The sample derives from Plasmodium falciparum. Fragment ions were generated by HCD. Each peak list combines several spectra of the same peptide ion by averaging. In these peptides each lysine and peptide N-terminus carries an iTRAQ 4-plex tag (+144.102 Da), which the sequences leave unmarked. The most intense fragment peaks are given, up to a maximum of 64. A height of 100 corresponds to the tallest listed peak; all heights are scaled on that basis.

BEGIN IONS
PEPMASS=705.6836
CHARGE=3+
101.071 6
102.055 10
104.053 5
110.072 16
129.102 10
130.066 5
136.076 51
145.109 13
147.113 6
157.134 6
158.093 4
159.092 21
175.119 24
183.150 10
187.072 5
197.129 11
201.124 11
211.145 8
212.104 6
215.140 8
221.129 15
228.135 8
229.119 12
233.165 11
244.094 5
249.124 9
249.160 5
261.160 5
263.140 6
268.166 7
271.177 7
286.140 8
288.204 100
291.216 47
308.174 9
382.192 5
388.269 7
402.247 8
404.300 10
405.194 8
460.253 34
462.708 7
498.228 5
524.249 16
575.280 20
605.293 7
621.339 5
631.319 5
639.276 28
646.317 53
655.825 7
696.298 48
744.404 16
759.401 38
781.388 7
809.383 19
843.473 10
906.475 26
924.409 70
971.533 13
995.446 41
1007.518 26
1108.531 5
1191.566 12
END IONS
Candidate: YTDDGLDALTFIADGDLR (prob. 99%)
Elemental formula: C90[13C]3H143N22[15N]O33
Calculated mass: 2114.0290 Da
Order taken from the database: T2-D3, G15-D16
What each peak is:
136.076: immonium Y
145.109: tag ion
158.093: y1-NH3
175.119: y1
187.072: internal-DA
197.129: internal-LT-H2O
201.124: internal-LD-CO
215.140: internal-LT
221.129: internal-TF-CO
229.119: internal-LD
233.165: internal-FI-CO
244.094: internal-ADG
249.124: internal-TF
261.160: internal-FI
271.177: y2-NH3
286.140: internal-DGL
288.204: y2
308.174: b1
460.253: y4
524.249: b3
575.280: y5
639.276: b4
646.317: y6
696.298: b5
759.401: y7
781.388: a6
809.383: b6
906.475: y8
924.409: b7
995.446: b8
1007.518: y9
1108.531: b9
1191.566: b10-H2O